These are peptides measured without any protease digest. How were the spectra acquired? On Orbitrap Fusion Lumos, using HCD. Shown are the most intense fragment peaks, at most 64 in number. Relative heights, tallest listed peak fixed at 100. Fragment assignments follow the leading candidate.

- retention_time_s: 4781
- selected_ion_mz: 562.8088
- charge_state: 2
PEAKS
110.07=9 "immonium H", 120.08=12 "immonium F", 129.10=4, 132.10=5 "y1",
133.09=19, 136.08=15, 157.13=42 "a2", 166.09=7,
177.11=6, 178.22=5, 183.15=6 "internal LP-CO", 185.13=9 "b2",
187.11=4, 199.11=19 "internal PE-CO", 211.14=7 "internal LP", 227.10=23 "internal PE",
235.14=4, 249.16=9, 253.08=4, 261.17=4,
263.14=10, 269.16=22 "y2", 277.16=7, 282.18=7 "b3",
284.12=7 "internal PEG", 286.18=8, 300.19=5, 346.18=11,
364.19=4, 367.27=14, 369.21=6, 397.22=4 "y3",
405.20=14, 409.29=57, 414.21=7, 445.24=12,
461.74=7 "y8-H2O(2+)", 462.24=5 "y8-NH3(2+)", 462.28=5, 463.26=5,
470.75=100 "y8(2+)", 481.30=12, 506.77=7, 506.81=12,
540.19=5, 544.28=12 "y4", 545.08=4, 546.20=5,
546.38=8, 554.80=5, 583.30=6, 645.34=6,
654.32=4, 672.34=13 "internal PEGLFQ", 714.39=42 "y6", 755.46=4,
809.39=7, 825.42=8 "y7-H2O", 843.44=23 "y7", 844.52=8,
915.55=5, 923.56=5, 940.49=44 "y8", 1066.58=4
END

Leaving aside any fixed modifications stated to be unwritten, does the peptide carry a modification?
None to report.

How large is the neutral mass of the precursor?
1123.603 Da. Working: subtract the proton mass 1.00728 from the m/z, then multiply by 2.

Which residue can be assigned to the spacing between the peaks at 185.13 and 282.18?
The gap is 97.05, which matches proline (P), residue mass 97.05.

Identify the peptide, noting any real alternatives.
ALPEGLFQHL [near certain, 99%]

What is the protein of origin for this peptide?
Carboxypeptidase N subunit 2 (CPN2, P22792), residues 135 to 144.

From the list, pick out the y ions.
y1, y2, y3, y4, y6, y7 and y8.